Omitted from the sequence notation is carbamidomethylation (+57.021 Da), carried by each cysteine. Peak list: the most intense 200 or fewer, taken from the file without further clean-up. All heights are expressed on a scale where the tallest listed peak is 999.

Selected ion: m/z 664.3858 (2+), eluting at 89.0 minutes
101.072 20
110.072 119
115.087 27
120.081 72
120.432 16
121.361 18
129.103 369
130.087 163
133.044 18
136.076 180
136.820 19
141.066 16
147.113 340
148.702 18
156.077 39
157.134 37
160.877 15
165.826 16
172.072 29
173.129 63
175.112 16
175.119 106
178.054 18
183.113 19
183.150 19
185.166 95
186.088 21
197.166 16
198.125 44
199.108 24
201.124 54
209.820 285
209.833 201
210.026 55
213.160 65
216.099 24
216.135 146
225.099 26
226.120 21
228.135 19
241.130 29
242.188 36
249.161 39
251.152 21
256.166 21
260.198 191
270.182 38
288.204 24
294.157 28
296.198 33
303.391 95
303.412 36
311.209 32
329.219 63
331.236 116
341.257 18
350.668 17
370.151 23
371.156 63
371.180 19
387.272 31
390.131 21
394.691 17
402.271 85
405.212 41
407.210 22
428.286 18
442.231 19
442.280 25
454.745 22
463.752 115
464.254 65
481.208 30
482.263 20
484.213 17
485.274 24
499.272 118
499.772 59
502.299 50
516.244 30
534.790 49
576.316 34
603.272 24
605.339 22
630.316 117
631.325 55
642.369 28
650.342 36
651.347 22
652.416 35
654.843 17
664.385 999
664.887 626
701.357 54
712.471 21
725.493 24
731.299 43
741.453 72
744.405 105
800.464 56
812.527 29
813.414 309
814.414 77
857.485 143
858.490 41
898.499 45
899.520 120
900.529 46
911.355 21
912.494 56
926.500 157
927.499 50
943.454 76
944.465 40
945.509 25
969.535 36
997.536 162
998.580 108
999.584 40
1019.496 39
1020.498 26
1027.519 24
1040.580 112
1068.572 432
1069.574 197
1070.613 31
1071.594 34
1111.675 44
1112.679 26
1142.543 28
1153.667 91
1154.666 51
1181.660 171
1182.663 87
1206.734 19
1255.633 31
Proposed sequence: TREESPLIAAIK, 99%
Formula: C58H102N16O19 | Calculated mass: 1326.7507 Da | Bond coverage: 9 of 11 | Protein match: Malic enzyme (Men-b, Q9VB69) | Location: 606-617 | Organism: Drosophila melanogaster | Precursor neutral mass: 1326.757 Da
Peak identities: 129.103 [y1-H2O+], 130.087 [y1-NH3+], 147.113 [y1+], 241.130 [b2-NH3+], 242.188 [y2-H2O+], 256.166 [internal IAA], 260.198 [y2+], 331.236 [y3+], 350.668 [b6++], 402.271 [y4+], 407.210 [b7++], 454.745 [b8-H2O++], 463.752 [b8++], 464.254 [b8++ isotope], 499.272 [b9++], 499.772 [b9++ isotope], 516.244 [b4+], 534.790 [b10++], 603.272 [b5+], 664.385 [p++], 664.887 [p++ isotope], 725.493 [y7+], 812.527 [y8+], 813.414 [b7+], 814.414 [b7+ isotope], 898.499 [a8+], 926.500 [b8+], 927.499 [b8+ isotope], 969.535 [a9+], 997.536 [b9+], 1040.580 [a10+], 1068.572 [b10+], 1069.574 [b10+ isotope], 1070.613 [y10+], 1153.667 [a11+], 1154.666 [a11+ isotope], 1181.660 [b11+], 1182.663 [b11+ isotope]

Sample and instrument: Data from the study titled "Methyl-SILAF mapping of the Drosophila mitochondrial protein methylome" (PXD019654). Taxon: Drosophila melanogaster. Peptides were produced with trypsin as the protease. The technique used to fragment the peptides was HCD.